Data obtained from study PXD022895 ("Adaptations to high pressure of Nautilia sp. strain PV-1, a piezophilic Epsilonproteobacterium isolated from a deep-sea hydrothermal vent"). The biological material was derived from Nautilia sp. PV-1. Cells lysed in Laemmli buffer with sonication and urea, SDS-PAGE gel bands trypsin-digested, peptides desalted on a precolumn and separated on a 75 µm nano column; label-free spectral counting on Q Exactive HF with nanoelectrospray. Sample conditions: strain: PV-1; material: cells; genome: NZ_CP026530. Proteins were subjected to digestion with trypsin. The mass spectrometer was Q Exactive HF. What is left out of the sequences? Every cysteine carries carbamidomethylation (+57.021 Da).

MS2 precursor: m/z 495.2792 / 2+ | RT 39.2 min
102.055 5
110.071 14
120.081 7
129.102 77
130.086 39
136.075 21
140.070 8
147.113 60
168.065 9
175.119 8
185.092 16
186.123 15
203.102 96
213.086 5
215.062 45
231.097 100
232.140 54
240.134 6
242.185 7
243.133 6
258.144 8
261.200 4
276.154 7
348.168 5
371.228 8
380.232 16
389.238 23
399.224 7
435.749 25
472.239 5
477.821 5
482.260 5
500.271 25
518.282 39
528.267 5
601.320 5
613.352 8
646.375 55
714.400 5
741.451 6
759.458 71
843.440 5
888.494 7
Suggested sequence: TEIKELEK, 0.99
Chemical formula: C43H76N10O16; Theoretical neutral mass: 988.5441 Da; Intensity explained: 74%; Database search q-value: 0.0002; Protein match: Alanine--tRNA ligase (alaS, B9L7F6); Residues whose order the peaks leave open: none
Fragment annotation: y1 (147.113), y2 (276.154), y3 (389.238), y4 (518.282), y5 (646.375), y6 (759.458), y6^2+ (380.232), y7 (888.494), b2 (231.097), b5 (601.320), b6 (714.400), b7 (843.440), y1-H2O (129.102), y1-NH3 (130.086), y2-H2O (258.144), y3-H2O (371.228), y4-H2O (500.271), y6-H2O (741.451), y7-H2O^2+ (435.749), b2-H2O (213.086), a2 (203.102), internal-IK (242.185), internal-EI (243.133), imm(E) (102.055)